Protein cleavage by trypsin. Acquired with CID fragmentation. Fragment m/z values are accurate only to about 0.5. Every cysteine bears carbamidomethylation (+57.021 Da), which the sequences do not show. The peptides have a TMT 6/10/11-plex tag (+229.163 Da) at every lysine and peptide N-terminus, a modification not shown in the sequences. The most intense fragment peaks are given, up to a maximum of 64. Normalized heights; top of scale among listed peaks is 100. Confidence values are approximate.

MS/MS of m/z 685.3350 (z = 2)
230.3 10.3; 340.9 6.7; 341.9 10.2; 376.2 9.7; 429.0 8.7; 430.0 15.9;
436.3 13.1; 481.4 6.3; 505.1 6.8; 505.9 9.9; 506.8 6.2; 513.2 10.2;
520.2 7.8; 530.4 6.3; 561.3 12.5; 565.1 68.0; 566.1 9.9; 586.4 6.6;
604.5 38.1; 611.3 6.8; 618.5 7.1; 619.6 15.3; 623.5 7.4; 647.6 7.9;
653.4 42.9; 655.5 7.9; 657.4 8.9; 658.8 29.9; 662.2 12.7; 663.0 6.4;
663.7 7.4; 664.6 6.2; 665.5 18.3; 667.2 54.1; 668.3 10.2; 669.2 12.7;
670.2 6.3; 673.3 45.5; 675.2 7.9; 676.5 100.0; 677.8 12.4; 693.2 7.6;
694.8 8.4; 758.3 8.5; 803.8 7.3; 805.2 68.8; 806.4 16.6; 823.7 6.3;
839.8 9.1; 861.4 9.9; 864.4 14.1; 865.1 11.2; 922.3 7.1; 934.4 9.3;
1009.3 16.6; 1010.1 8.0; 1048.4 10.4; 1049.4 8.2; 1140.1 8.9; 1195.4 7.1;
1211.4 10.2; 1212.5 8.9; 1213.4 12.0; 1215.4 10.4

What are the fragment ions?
{"y3": 436.3, "y4": 565.1, "y7": 922.3, "y8": 1009.3, "y8²⁺": 505.1, "b3": 561.3, "b5": 805.2, "b6": 934.4, "b7": 1048.4, "b8": 1195.4, "b2-H2O": 430.0, "y5-H2O or a4": 662.2, "prec-H2O²⁺": 676.5, "y4 M+1": 566.1, "b5 M+1": 806.4, "b7 M+1": 1049.4}

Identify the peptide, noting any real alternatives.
{"MSIEDENFR": "very strong, 99%"}